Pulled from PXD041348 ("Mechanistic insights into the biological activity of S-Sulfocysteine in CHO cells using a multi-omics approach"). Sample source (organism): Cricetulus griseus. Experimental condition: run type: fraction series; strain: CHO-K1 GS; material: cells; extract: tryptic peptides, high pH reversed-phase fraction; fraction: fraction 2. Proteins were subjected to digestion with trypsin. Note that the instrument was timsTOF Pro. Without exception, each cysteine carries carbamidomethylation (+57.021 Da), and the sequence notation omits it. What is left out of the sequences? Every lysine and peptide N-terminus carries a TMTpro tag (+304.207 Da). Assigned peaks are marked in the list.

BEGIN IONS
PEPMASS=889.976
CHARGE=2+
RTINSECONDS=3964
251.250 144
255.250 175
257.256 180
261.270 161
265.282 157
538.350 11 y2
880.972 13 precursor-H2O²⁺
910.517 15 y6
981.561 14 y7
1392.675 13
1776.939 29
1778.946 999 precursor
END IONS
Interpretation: SSSMTAEATASK
Est. probability: 90%
Other candidates: nothing close
PTMs: only the fixed ones
Elemental formula: C61[13C]14H129N15[15N]4O27S
Matched intensity: 55%
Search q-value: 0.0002
Measured neutral mass: 1777.937 Da
Residues whose order the peaks leave open: S1-T5, E7-A10, S11-K12